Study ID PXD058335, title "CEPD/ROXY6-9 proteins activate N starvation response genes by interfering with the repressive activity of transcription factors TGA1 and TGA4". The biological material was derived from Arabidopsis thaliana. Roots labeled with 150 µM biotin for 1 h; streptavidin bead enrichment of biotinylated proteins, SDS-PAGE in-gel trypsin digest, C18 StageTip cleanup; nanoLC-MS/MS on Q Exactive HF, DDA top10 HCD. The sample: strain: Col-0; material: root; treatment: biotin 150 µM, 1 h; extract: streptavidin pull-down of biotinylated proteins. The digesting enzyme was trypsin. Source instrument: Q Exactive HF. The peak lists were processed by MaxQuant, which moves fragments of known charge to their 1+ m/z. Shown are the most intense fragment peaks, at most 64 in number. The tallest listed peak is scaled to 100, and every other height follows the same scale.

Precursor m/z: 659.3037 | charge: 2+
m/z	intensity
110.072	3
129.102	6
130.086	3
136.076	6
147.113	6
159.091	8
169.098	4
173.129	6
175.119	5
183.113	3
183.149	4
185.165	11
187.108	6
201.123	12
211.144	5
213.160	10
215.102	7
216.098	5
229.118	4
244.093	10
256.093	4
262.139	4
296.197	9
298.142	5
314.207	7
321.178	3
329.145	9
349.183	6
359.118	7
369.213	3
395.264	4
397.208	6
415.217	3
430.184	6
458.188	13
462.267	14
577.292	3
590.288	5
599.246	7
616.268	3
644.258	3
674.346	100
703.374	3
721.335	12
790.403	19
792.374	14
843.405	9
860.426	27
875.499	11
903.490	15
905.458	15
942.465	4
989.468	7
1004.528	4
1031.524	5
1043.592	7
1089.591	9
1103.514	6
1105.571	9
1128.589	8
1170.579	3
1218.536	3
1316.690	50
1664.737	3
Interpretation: VDNEWPDISSR (confidence 90%)
Modifications: none
Molecular formula: C56H84N16O21
Calculated mass: 1316.5997 Da
Mass error: -5.2 ppm
Intensity explained: 39%
Cleavages seen: 9 of 10
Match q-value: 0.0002
Precursor neutral mass: 1316.593 Da
Stretches of unproven order: none
What each peak is: W immonium (159.091) | y1+ (175.119) | a2+ (187.108) | b2+ (215.102) | b3+ (329.145) | y3+ (349.183) | internal-DNE (359.118) | b4+ (458.188) | y4+ (462.267) | y5+ (577.292) | y6+ (674.346) | y7-NH3+ (843.405) | y7+ (860.426) | y8+ (989.468) | y9+ (1103.514) | y10+ (1218.536)